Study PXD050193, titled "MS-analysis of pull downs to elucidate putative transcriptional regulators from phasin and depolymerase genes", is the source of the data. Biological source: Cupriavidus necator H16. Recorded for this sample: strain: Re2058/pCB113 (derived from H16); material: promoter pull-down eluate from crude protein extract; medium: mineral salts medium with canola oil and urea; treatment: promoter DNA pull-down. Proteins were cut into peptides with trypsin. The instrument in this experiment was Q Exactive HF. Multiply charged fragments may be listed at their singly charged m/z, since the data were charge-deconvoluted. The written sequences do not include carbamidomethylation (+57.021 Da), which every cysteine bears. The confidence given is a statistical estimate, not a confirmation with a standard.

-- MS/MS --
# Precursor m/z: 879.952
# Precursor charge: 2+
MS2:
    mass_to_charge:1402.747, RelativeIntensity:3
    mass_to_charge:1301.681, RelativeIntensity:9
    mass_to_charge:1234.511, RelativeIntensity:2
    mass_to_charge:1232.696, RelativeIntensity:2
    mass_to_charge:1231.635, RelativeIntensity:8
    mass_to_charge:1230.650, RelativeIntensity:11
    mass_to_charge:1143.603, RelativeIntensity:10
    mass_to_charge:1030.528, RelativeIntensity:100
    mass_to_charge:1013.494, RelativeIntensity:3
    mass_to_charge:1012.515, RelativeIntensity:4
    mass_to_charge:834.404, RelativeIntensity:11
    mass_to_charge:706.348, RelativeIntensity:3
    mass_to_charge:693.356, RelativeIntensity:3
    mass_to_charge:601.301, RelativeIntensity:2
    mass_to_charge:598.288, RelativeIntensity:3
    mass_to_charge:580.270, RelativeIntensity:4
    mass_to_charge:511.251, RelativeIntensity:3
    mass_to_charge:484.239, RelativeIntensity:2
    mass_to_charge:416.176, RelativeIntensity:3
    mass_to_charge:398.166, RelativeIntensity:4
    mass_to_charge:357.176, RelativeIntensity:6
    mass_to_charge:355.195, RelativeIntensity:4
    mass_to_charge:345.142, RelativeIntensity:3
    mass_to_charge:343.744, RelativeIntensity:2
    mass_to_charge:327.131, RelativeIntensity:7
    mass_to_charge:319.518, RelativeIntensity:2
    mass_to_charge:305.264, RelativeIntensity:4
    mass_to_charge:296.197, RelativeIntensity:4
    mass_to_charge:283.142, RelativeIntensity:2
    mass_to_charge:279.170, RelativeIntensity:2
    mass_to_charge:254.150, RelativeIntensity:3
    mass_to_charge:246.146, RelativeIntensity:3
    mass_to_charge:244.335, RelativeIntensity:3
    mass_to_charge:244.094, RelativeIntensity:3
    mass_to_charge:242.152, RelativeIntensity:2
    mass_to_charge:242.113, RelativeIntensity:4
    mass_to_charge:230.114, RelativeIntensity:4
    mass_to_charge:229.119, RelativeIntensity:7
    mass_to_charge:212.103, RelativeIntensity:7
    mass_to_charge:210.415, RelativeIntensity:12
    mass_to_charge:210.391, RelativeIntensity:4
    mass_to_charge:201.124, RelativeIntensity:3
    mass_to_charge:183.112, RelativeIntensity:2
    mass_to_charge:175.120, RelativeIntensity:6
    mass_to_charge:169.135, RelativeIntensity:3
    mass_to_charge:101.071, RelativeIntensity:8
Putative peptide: LDQTASLPVGAGASASGTR, probability 0.99
Modified residues: none
Chemical formula: C72H123N23O28
Monoisotopic mass: 1757.8908 Da
Matched intensity: 74%
Bonds covered: 9 of 18
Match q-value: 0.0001
From protein: Cation/multidrug efflux system outer membrane porin (acrC5, Q0K7R6)
Precursor neutral mass: 1757.889 Da
Order taken from the database: L1-D2, P8-V9, G10-A11, G12-T18
Ion assignments: {"y(1)": 175.120, "y(8)": 706.348, "y(10)": 834.404, "y(12)": 1030.528, "y(13)": 1143.603, "y(14)": 1230.650, "y(15)": 1301.681, "y(16)": 1402.747, "b(2)": 229.119, "b(3)": 357.176, "y(12)-18": 1012.515, "y(12)-17": 1013.494, "y(16)-17^2+": 693.356, "b(5)-18": 511.251, "b(6)-18": 598.288, "a(2)": 201.124, "internal-QT-18": 212.103, "internal-QT": 230.114, "internal-DQ": 244.094, "internal-PVG": 254.150, "internal-DQT-18": 327.131, "internal-DQT": 345.142, "internal-DQTA": 416.176, "imm(Q)": 101.071}